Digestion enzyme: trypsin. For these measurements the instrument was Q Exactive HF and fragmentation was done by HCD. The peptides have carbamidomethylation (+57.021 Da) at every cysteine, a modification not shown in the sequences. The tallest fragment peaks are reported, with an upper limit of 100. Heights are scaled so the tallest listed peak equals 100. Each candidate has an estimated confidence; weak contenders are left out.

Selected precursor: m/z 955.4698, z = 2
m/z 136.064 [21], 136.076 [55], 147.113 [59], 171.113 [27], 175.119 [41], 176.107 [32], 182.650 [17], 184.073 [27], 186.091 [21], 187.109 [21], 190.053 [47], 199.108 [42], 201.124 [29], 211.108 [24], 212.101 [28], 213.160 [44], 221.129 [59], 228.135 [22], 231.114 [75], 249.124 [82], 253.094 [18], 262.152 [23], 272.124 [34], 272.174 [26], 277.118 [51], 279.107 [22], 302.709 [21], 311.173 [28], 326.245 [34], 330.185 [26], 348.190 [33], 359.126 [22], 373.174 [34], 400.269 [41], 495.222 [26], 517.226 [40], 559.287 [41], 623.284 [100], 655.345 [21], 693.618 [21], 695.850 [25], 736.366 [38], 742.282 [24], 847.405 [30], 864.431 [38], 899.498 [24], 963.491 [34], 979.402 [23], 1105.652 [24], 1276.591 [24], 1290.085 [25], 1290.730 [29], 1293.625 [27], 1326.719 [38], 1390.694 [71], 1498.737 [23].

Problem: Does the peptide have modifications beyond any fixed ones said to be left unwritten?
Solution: Yes, namely oxidation on M15.

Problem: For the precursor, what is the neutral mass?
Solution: 1908.925 Da = 2 × (m/z − 1.00728).

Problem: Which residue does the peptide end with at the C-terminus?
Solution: Lysine (K).

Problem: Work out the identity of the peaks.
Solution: [(147.113, "y1 +K"), (495.222, "y4 +M[Oxidation]NS"), (623.284, "y6 +GA"), (736.366, "y7 +I"), (864.431, "y8 +Q"), (963.491, "y9 +V"), (1293.625, "y12 +TTQ"), (1390.694, "y13 +P"), (695.850, "y13²⁺"), (249.124, "b2 +FT"), (348.190, "b3 +V"), (847.405, "y8-NH3"), (899.498, "y9-CH4SO"), (231.114, "b2-H2O"), (330.185, "b3-H2O"), (221.129, "a2"), (272.124, "int VGD"), (373.174, "int TVGD")]

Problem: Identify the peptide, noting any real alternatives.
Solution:
- FTVGDPTTQVQIGAM[Oxidation]NSK: near certain, 99%

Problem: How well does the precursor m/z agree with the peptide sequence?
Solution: 0.0 ppm, based on a calculated m/z of 955.4698.

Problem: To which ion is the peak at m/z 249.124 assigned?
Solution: m/z 249.124 corresponds to b2, i.e. the first 2 residues (FT), charge 1+.

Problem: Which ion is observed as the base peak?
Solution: The ion y6 accounts for m/z 623.284: the last 6 residues (GAMNSK), charge 1+.

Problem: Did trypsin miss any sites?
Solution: Zero missed sites.